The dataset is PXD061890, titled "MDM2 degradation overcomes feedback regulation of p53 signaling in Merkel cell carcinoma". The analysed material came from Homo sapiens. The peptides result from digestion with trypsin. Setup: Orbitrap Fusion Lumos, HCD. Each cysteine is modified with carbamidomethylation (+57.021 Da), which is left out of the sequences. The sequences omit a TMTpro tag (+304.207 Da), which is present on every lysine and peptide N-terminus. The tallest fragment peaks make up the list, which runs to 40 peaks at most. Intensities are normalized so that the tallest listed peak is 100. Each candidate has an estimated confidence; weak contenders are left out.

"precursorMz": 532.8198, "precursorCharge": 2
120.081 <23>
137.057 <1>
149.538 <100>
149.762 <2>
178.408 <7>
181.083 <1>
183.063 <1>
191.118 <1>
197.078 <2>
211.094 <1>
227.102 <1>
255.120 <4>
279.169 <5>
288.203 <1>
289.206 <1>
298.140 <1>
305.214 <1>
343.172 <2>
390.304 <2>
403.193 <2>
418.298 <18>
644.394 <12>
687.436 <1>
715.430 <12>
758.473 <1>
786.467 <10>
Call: LPEAAFL
ID confidence: 95%
Runners-up: none
Elemental formula: C45[13C]7H82N8[15N]2O13
Calculated monoisotopic mass: 1063.6238 Da
Precursor mass error: +1.1 ppm
Intensity explained: 40%
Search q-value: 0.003
Protein: Coatomer subunit beta' (COPB2, P35606)
Protein positions: 751-757
Taxon: Homo sapiens
Specificity: one end was not made by the enzyme
What each peak is:
120.081 <23> immonium F
137.057 <1> ?
149.538 <100> ?
149.762 <2> ?
178.408 <7> ?
181.083 <1> ?
183.063 <1> ?
191.118 <1> ?
197.078 <2> ?
211.094 <1> ?
227.102 <1> ?
255.120 <4> ?
279.169 <5> y2
288.203 <1> ?
289.206 <1> ?
298.140 <1> PEA internal
305.214 <1> whole tag
343.172 <2> ?
390.304 <2> a1
403.193 <2> ?
418.298 <18> b1
644.394 <12> b3
687.436 <1> a4
715.430 <12> b4
758.473 <1> a5
786.467 <10> b5